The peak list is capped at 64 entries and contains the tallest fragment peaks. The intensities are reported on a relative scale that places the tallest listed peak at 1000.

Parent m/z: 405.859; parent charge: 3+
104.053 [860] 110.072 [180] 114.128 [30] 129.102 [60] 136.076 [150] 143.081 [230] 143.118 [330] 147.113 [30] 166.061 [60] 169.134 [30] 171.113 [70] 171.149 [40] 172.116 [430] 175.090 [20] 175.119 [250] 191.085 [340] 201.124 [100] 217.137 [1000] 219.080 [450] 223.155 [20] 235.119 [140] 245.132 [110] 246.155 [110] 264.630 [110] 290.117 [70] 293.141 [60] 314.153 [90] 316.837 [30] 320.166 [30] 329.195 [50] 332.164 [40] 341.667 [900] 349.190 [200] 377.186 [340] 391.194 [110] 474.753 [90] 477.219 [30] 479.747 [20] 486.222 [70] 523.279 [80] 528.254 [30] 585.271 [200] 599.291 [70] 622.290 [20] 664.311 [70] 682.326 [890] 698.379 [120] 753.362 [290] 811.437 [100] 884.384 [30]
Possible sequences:
#1 MLSMAPGHTDR 0.99
Modifications: none
Calculated monoisotopic mass: 1214.5536 Da
Matched intensity: 72%
Bonds covered: 8 of 10
Protein match: Echinoderm microtubule-associated protein-like 5 (Eml5, Q8BQM8)
Species: Mus musculus
Observed mass: 1214.555 Da
Labelled peaks: 217.137 (a(2)) | 341.667 (y(6)^2) | 682.326 (y(6)) | 104.053 (imm(M)) | 219.080 (internal SM) | 191.085 (internal SM-28) | 377.186 (y(7)^2) | 753.362 (y(7)) | 175.119 (y(1)) | 585.271 (y(5)) | 110.072 (imm(H)) | 245.132 (b(2)) | 264.630 (y(4)^2) | 391.194 (y(3)) | 201.124 (internal LS) | 314.153 (b(3)-18) | 290.117 (internal SMA) | 486.222 (y(9)^2) | 664.311 (y(6)-18) | 293.141 (y(5)^2) | 332.164 (b(3)) | 477.219 (y(9)-18^2) | 528.254 (y(4))

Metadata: The sample was prepared from Mus musculus. Sample conditions: material: brain. The digest was prepared with trypsin. Spectra from Q Exactive.